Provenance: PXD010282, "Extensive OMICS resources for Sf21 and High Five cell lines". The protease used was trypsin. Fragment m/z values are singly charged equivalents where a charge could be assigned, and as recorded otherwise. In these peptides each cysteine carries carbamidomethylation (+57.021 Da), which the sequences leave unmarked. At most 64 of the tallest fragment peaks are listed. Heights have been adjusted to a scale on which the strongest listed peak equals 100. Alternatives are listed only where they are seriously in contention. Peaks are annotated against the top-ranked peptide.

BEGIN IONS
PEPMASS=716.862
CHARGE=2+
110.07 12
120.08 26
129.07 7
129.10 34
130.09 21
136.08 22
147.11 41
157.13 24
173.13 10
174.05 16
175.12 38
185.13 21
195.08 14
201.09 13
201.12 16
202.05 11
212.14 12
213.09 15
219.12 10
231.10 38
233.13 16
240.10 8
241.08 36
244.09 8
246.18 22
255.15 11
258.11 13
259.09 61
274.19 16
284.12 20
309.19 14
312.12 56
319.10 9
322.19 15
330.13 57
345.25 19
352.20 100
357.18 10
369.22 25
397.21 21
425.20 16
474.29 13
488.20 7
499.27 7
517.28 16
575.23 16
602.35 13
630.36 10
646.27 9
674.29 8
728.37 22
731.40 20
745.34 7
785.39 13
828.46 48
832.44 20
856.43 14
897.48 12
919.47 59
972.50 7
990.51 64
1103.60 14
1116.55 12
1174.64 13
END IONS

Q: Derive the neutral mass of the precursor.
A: Using (m/z − 1.00728) × 2, the mass is 1431.709 Da.

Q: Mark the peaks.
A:
- 147.11: y1
- 246.18: y2
- 345.25: y3
- 474.29: y4
- 602.35: y5
- 731.40: y6
- 832.44: y7
- 919.47: y8
- 990.51: y9
- 1103.60: y10
- 1174.64: y11
- 259.09: b2
- 330.13: b3
- 129.10: y1-H2O
- 130.09: y1-NH3
- 972.50: y9-H2O
- 241.08: b2-H2O
- 312.12: b3-H2O
- 425.20: b4-H2O
- 231.10: a2
- 157.13: int AL-CO
- 185.13: int AL
- 201.09: int EA
- 240.10: int EQ-H2O
- 258.11: int EQ
- 357.18: int QEV
- 488.20: int TEQE

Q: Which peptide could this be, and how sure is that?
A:
* EEALASTEQEVVK | 99%

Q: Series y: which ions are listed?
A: y1, y2, y3, y4, y5, y6, y7, y8, y9, y10 and y11.

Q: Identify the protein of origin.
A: Maternal protein tudor isoform X1 (LOC118272723, A0A9R0D980, Spodoptera frugiperda), residues 2180 to 2192; the same sequence is also encoded elsewhere (other genes: 1).

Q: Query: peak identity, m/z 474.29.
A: The peak at m/z 474.29 is the ion y4, which here means the last 4 residues (EVVK), charge 1+.

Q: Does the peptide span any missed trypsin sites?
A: No missed cleavages.